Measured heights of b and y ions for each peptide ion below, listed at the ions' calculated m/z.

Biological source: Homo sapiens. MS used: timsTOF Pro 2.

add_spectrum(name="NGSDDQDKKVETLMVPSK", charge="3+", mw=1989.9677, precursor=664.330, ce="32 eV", masses=[331.198,374.131,430.266,494.720,544.254,561.307,608.776,630.373,659.299,674.391,732.243,751.916,775.438,809.429,830.896,904.481,910.459,922.938,1003.549], heights=[443,618,321,489,870,519,901,481,878,496,733,588,489,1000,69,359,542,527,389], annotation=["y3","b4","y4","b9 2+","b10 2+","y5","b11 2+","y11 2+","b12 2+","y6","b7","y13 2+","y7","y14 2+","b15 2+","y8","y16 2+","b17 2+","y9"])

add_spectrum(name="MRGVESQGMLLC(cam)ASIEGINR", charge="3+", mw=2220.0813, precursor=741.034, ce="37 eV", masses=[289.162,402.246,423.200,444.239,459.267,488.721,510.251,545.263,566.793,573.281,588.310,623.335,660.313,701.394,717.339,760.855,788.372,788.426,845.393,859.463,881.918,976.434,1019.494,1089.518,1132.578,1202.602,1245.662,1362.633,1433.670], heights=[287,335,598,421,585,421,561,530,1000,561,287,415,311,189,457,378,488,634,512,366,518,415,591,512,567,183,262,287,360], annotation=["y2","y3","b8 2+","b4","y4","b9 2+","y9 2+","b10 2+","y10 2+","b5","y5","y11 2+","b6","y6","b13 2+","b14 2+","b7","y7","b8","y8","b16 2+","b9","y9","b10","y10","b11","y11","b12","b13"])

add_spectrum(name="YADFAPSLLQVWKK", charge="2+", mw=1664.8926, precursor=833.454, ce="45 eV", masses=[350.135,497.203,568.240,665.293,801.498,1098.667,1169.704], heights=[612,1000,118,459,106,212,400], annotation=["b3","b4","b5","b6","y6","y9","y10"])

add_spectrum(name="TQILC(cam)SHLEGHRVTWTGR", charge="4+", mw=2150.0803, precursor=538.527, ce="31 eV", masses=[438.246,535.286,599.807,656.349,724.879,768.395,840.403,848.410,904.952,909.957,1069.565], heights=[631,567,1000,489,426,631,503,525,567,482,411], annotation=["y7 2+","y9 2+","y10 2+","y11 2+","y12 2+","y13 2+","b7","y14 2+","y15 2+","b15 2+","y9"])

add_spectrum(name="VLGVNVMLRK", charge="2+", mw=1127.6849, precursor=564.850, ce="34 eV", masses=[213.160,270.181,303.214,369.250,416.298,483.293,547.338,582.361,646.407,713.401,760.450,859.518,916.540,982.587,1029.624], heights=[75,199,45,90,140,108,282,59,274,106,718,137,1000,68,170], annotation=["b2","b3","y2","b4","y3","b5","y4","b6","y5","b7","y6","y7","y8","b9","y9"])

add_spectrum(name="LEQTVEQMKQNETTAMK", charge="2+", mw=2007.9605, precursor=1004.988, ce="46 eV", masses=[450.238,472.240,551.286,571.309,922.430,1215.604,1438.667,1660.785], heights=[843,277,518,1000,614,747,578,783], annotation=["y4","b4","y5","b5","y8","b10","y12","b14"])

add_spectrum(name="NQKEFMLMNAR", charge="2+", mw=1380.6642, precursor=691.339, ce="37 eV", masses=[360.199,491.239,500.246,604.324,647.315,735.364,778.355,882.432,1011.475,1136.523,1139.570], heights=[1000,413,355,604,438,165,471,810,570,165,215], annotation=["y3","y4","b4","y5","b5","y6","b6","y7","y8","b9","y9"])